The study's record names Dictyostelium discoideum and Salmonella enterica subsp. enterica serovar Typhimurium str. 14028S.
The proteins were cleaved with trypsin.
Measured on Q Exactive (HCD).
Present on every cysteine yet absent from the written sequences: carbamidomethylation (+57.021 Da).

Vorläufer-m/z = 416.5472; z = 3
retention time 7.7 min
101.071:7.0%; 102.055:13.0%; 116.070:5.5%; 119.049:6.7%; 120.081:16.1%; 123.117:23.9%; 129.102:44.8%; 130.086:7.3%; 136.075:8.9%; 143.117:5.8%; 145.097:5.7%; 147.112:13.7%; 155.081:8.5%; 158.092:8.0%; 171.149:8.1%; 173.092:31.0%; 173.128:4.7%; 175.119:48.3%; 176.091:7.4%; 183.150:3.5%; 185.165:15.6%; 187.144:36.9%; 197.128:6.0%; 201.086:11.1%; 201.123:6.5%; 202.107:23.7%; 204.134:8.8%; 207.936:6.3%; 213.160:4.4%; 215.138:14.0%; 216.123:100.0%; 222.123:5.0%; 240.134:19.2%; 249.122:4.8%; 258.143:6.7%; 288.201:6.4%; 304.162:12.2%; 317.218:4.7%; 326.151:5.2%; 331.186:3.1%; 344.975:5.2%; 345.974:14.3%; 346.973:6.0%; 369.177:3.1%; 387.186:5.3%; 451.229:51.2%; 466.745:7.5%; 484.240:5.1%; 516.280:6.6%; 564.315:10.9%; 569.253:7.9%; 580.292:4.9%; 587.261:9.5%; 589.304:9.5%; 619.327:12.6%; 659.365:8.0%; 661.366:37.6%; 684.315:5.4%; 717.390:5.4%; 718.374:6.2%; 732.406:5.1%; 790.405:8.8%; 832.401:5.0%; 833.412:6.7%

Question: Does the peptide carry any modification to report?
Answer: No reportable modification.

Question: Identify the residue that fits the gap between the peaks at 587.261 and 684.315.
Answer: A residue mass of 97.053, that of proline (P), matches the observed gap of 97.054.

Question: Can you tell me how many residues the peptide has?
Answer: Its length is 10 residues.

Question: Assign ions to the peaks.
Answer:
175.119 y(1)
304.162 y(2)
451.229 y(3)
564.315 y(4)
661.366 y(5)
331.186 y(5)^2
790.405 y(6)
201.086 b(2)
587.261 b(5)
684.315 b(6)
158.092 y(1)-NH3
580.292 y(9)-NH3^2
569.253 b(5)-H2O
173.092 a(2)
369.177 int. EEK-H2O
387.186 int. EEK
484.240 int. EKEP
102.055 immonium E
120.081 immonium F

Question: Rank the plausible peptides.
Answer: AEEKEPLFER (confident, 99%)